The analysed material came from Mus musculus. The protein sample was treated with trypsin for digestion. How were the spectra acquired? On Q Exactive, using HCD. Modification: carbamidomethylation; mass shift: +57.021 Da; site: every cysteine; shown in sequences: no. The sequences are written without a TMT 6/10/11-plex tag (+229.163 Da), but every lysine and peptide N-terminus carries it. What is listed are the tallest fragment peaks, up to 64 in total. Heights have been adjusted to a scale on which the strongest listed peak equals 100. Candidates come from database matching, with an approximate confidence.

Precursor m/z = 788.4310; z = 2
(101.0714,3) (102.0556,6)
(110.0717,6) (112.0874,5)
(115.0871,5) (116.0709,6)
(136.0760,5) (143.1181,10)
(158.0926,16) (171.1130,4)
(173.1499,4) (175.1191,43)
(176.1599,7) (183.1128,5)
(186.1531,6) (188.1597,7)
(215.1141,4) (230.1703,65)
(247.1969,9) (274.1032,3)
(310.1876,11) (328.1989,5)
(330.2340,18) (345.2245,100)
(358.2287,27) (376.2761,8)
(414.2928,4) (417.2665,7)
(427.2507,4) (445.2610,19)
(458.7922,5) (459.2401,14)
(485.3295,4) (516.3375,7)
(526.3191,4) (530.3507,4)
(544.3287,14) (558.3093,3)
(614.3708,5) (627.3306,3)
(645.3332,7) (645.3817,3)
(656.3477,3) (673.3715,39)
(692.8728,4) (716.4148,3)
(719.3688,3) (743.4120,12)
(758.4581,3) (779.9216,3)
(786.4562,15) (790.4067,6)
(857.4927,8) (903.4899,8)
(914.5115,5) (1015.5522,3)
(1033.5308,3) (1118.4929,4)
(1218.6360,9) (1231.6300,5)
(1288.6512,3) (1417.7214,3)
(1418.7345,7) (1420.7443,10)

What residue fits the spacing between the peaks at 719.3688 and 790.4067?
The separation is 71.0379, consistent with alanine (A) at residue mass 71.0371.

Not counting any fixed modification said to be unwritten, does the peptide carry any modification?
None to report.

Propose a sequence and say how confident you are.
QSVEIAGTTDGIR [99%]

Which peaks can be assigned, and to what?
175.1191 y1, 345.2245 y3, 719.3688 y7, 790.4067 y8, 903.4899 y9, 1218.6360 y12, 358.2287 b1, 445.2610 b2, 544.3287 b3, 673.3715 b4, 786.4562 b5, 857.4927 b6, 914.5115 b7, 1231.6300 b10, 1288.6512 b11, 158.0926 y1-NH3, 328.1989 y3-NH3, 427.2507 b2-H2O, 526.3191 b3-H2O, 656.3477 b4-NH3, 330.2340 a1, 417.2665 a2, 516.3375 a3, 645.3817 a4, 758.4581 a5, 779.9216 precursor-NH3++, 143.1181 int. GI-CO, 171.1130 int. GI, 274.1032 int. TDG, 101.0714 imm(Q), 102.0556 imm(E), 112.0874 imm(R-NH3), 230.1703 tag ion

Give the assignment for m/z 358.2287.
The signal at m/z 358.2287 is annotated b1: the first residue (Q), charge 1+.

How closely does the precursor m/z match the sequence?
We calculate m/z 788.4306, so the error is +0.5 ppm.